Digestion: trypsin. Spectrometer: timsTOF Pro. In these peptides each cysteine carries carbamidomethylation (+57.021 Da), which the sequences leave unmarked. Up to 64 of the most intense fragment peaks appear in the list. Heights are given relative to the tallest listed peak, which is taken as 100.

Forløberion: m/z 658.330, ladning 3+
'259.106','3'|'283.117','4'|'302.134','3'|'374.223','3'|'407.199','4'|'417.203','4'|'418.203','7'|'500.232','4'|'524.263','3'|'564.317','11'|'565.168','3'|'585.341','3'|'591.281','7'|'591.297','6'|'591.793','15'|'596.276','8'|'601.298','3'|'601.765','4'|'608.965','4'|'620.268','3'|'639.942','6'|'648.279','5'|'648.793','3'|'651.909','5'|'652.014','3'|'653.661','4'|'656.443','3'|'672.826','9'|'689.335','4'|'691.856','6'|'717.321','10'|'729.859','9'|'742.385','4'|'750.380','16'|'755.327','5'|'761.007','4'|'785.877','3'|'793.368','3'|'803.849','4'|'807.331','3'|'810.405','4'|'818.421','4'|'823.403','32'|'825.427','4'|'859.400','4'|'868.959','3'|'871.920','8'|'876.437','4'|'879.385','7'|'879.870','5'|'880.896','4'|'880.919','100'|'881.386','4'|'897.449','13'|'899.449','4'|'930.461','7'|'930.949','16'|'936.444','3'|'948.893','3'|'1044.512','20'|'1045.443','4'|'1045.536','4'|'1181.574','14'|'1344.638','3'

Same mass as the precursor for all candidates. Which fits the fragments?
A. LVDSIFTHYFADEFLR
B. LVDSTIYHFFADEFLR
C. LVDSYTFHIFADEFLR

Answer B: LVDSTIYHFFADEFLR. b and y ions with a match: 6 for A, 11 for B and 6 for C.

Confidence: very strong
Peaks accounted for: y4 at 564.317 | y6 at 750.380 | y7 at 897.449 | y8 at 1044.512 | y9 at 1181.574 | y9^2+ at 591.297 | y10 at 1344.638 | y10^2+ at 672.826 | y13^2+ at 823.403 | y14^2+ at 880.919 | y15^2+ at 930.461 | y14-18^2+ at 871.920 | internal VDS at 302.134